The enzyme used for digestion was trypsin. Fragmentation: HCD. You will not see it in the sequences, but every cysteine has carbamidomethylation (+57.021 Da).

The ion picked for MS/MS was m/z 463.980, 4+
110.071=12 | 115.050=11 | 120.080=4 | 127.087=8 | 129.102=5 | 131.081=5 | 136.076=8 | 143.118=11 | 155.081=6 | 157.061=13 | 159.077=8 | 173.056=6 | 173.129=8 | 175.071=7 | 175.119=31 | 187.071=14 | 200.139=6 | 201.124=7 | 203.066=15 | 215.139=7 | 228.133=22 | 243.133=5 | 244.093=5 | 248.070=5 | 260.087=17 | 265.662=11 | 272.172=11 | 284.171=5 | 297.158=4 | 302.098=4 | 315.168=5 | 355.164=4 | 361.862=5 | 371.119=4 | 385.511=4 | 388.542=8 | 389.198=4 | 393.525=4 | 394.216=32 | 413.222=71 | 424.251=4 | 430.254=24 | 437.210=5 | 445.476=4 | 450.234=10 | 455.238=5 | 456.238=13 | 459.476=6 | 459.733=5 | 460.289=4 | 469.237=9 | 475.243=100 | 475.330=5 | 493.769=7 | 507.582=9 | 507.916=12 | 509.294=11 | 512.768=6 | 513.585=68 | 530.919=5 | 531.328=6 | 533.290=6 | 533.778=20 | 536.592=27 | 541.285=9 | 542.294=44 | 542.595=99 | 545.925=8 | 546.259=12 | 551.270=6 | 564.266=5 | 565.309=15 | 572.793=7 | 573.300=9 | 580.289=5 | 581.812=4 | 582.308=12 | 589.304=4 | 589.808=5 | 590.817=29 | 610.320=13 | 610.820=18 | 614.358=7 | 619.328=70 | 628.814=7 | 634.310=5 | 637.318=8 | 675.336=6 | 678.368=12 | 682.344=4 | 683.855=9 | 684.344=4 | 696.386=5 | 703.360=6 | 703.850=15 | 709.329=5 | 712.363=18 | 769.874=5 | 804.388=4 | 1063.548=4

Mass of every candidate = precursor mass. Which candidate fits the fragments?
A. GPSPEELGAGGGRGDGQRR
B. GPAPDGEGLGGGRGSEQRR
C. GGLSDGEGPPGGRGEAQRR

Chosen: C (GGLSDGEGPPGGRGEAQRR). Matched b and y ion counts: 2 for A, 2 for B and 20 for C.

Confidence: firm
Peak labels: b2 115.050; int GP-CO 127.087; int GP 155.081; int GE-CO 159.077; int DG 173.056; int LS-CO 173.129; int SD-CO 175.071; y1 175.119; int GE 187.071; a3 200.139; int LS 201.124; int SD 203.066; b3 228.133; int GEG 244.093; int SDG 260.087; y4++ 265.662; b4-H2O 297.158; int DGE 302.098; b4 315.168; y10+++ 361.862; y11+++ 394.216; y12+++ 413.222; y13+++ 456.238; prec-H2O++++ 459.476; y14+++ 475.243; y9++ 493.769; y15+++ 513.585; y10-H2O++ 533.290; y10-NH3++ 533.778; y10++ 542.294; y16+++ 542.595; y17+++ 580.289; y11-H2O++ 581.812; y11-NH3++ 582.308; y11++ 590.817; y12-H2O++ 610.320; y12-NH3++ 610.820; y12++ 619.328; y13-NH3++ 675.336; y13++ 683.855; y14-H2O++ 703.360; y14-NH3++ 703.850; y14++ 712.363; y15++ 769.874; y16-H2O++ 804.388